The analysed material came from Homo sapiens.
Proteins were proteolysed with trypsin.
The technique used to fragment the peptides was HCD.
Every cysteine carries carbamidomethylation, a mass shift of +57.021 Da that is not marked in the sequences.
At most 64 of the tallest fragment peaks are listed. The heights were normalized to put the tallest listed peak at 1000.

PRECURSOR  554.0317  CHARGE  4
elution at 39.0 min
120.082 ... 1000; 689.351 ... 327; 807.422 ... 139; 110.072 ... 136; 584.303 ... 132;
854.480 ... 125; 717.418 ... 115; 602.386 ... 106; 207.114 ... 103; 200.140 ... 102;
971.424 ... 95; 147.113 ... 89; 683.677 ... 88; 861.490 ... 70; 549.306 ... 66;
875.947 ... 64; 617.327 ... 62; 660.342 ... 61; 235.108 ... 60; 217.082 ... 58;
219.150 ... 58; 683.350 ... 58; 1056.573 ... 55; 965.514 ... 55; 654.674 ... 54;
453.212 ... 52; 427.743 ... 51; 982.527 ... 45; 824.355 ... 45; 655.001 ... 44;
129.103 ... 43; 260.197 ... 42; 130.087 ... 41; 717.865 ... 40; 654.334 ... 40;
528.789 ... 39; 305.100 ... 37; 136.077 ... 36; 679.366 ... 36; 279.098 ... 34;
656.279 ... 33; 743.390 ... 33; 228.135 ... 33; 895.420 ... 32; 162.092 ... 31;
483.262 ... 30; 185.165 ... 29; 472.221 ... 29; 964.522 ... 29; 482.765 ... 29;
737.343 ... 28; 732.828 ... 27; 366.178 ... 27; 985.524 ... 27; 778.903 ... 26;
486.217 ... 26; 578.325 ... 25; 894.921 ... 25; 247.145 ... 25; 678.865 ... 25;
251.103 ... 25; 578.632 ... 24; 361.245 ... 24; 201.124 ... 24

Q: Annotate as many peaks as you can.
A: y1 +K 147.113 | y2 +L 260.197 | y3 +T 361.245 | y5 +LQ 602.386 | y6 +N[Deamidated] 717.418 | y7 +H 854.480 | y7(2+) 427.743 | y8 +Q 982.527 | y11(2+) +NFI 678.865 | y12(2+) +E 743.390 | y13(2+) +A 778.903 | y14(2+) +G 807.422 | y15(2+) +H 875.947 | y15(3+) 584.303 | y16(3+) +V 617.327 | y17(3+) +E 660.342 | y18(3+) +S 689.351 | b2 +FS 235.108 | b9 971.424 | b9(2+) 486.217 | y1-18 129.103 | y1-17 130.087 | y8-18 964.522 | y8-17 965.514 | y8-18(2+) 482.765 | y8-17(2+) 483.262 | a2 207.114 | internal SE 217.082 | internal EVH 366.178 | internal SEVH 453.212 | immonium H 110.072 | immonium F 120.082 | y11(2+) iso1 679.366

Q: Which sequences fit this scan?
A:
* FSEVHGAENFIQHN[Deamidated]LQTLK - highly likely, 95%

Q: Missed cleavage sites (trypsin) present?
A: Missed sites: 0.